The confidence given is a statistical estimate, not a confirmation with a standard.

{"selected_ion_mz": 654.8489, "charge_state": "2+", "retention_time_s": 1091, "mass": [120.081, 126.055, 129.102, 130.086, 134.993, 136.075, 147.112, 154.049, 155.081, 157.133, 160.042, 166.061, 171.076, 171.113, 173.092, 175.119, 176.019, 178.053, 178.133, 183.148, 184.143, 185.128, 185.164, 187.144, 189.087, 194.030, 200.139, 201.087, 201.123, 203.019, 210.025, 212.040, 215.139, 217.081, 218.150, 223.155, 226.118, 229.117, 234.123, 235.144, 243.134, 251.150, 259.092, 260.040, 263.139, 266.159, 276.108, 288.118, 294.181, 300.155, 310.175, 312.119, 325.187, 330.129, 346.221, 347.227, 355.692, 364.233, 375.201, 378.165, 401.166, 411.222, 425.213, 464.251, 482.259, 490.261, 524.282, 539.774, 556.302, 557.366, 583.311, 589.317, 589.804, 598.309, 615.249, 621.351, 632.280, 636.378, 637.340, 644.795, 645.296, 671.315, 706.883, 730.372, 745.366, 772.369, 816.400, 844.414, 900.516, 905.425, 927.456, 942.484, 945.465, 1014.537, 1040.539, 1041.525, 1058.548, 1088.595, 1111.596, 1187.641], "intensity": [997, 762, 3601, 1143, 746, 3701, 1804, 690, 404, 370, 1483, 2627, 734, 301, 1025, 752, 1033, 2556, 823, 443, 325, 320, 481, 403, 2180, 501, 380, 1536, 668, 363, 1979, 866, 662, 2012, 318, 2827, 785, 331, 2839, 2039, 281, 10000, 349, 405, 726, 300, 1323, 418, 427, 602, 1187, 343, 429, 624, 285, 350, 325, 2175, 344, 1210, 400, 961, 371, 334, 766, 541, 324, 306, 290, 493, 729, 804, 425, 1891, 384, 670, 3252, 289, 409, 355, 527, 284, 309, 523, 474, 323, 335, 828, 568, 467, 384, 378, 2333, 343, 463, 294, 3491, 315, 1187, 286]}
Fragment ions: immonium F (120.081), y1-H2O (129.102), y1-NH3 (130.086), immonium Y (136.075), y1 (147.112), a2 (223.155), b2 (251.150), y2 (310.175), b3-H2O (346.221), b3 (364.233), y3 (411.222), y4-H2O (464.251), y4 (482.259), y5 (583.311), y10++ (598.309), y6 (730.372), y7 (844.414), y8-H2O (927.456), y8 (945.465), y9-H2O (1040.539), y9-NH3 (1041.525), y9 (1058.548)
Suggested sequence: LHLTNFTATYK [firm]
Modified residues: none
Formula: C61H93N15O17
Precursor mass error: -3.2 ppm
Cleavages seen: 10 of 10
Protein's organism: Mus musculus
Neutral mass: 1307.683 Da

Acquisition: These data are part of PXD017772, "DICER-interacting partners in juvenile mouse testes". The sample analysed here came from Mus musculus. The sample: material: testis lysate; time: 17-18 days postpartum; treatment: anti-DICER immunoprecipitation; extract: immunoprecipitate, on-bead trypsin digest. Digestion: trypsin. Fragmentation by HCD; spectra measured on Q Exactive HF-X.